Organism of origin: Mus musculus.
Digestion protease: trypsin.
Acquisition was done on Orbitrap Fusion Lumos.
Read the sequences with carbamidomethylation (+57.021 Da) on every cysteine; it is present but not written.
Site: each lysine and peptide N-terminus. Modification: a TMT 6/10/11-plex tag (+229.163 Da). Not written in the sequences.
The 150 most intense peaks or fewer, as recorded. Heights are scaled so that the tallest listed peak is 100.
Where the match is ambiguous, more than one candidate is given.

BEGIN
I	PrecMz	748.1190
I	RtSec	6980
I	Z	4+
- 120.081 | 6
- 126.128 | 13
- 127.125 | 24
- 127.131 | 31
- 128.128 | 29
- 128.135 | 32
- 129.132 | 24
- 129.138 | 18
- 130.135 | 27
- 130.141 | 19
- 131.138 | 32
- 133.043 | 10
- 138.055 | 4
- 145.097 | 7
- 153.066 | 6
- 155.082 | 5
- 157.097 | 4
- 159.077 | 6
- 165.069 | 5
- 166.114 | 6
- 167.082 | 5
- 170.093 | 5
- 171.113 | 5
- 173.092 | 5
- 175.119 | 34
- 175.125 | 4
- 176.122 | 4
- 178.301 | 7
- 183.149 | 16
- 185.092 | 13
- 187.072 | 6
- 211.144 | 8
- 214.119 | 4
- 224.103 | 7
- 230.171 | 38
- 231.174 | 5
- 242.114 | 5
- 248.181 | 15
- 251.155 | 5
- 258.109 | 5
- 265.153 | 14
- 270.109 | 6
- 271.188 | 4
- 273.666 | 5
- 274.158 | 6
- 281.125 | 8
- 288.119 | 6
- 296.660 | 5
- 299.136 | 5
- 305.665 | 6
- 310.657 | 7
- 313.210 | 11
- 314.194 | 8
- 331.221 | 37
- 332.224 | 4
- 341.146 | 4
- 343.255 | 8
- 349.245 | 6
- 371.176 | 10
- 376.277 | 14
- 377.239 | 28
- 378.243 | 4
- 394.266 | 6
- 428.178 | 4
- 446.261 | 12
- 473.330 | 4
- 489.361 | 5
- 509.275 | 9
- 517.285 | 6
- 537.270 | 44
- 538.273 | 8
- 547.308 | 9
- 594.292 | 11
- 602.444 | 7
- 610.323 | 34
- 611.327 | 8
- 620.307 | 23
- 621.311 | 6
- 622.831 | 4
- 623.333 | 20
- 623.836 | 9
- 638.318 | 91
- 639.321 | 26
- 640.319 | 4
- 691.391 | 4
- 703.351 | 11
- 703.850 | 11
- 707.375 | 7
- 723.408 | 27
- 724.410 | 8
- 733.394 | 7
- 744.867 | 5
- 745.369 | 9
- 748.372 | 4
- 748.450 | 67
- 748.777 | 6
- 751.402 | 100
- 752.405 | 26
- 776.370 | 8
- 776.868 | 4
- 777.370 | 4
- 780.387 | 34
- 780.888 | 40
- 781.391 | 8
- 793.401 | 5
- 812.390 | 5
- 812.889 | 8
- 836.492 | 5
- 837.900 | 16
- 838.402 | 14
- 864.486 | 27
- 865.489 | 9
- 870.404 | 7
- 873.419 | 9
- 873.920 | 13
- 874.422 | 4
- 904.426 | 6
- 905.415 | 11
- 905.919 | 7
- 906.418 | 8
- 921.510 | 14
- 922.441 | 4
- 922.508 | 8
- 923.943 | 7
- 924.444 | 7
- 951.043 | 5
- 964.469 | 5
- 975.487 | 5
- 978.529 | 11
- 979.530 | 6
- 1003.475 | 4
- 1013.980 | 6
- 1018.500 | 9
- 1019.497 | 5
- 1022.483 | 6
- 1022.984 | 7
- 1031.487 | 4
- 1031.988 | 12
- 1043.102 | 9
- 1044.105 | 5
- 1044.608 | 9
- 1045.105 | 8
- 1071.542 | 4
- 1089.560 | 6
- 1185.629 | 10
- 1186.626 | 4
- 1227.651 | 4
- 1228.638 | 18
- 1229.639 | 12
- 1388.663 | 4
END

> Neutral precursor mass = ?
Neutral mass: 2988.447 Da; formula: (m/z − 1.00728) × 4.

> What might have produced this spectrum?
FCTLLGGTTADAM(ox)CPILEFEADRR - 99%

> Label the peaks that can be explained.
y(1): 175.12
y(2): 331.22
y(2)²⁺: 166.11
y(4): 517.29
y(6): 793.40
y(7): 922.44
y(10)²⁺: 623.33
y(11)²⁺: 703.35
y(13)²⁺: 812.39
y(15)²⁺: 905.42
b(1): 377.24
b(2): 537.27
b(3): 638.32
b(4): 751.40
b(5): 864.49
b(6): 921.51
b(7): 978.53
y(2)-H2O: 313.21
y(2)-NH3: 314.19
y(6)-NH3: 776.37
y(7)-H2O: 904.43
y(8)-NH3: 1018.50
y(10)-H2O: 1227.65
y(10)-NH3: 1228.64
y(11)-NH3: 1388.66
y(13)-CH4SO²⁺: 780.39
y(15)-CH4SO²⁺: 873.42
b(3)-H2O: 620.31
b(4)-H2O: 733.39
a(1): 349.25
a(2): 509.28
a(3): 610.32
a(4): 723.41
a(5): 836.49
internal TA-CO: 145.10
internal TA-H2O: 155.08
internal GT: 159.08
internal LG: 171.11
internal TA: 173.09
internal PI-CO: 183.15
internal AD: 187.07
internal PI: 211.14
internal ADA: 258.11
internal TAD-H2O: 270.11
internal TAD: 288.12
internal CPI: 371.18
F immonium: 120.08
C(cam) immonium: 133.04
cleaved tag: 230.17
tag reporter: 126.13
tag reporter: 127.13
tag reporter: 127.13
tag reporter: 128.13
tag reporter: 128.14
tag reporter: 129.13
tag reporter: 129.14
tag reporter: 130.14
tag reporter: 130.14
tag reporter: 131.14
y(1) isotope: 176.12
cleaved tag isotope: 231.17
y(2) isotope: 332.22
b(1) isotope: 378.24
b(2) isotope: 538.27
a(3) isotope: 611.33
b(3)-H2O isotope: 621.31
y(10)²⁺ isotope: 623.84
b(3) isotope: 639.32
b(3) 2nd isotope: 640.32
y(11)²⁺ isotope: 703.85
a(4) isotope: 724.41
b(4) isotope: 752.41
y(6)-NH3 isotope: 777.37
y(13)-CH4SO²⁺ isotope: 780.89
y(13)-CH4SO²⁺ 2nd isotope: 781.39
y(13)²⁺ isotope: 812.89
b(5) isotope: 865.49
y(15)-CH4SO²⁺ isotope: 873.92
y(15)-CH4SO²⁺ 2nd isotope: 874.42
y(15)²⁺ isotope: 905.92
y(15)²⁺ 2nd isotope: 906.42
b(6) isotope: 922.51
b(7) isotope: 979.53
y(8)-NH3 isotope: 1019.50
y(10)-NH3 isotope: 1229.64

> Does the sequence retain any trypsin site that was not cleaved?
Yes: after R23 (1 in all).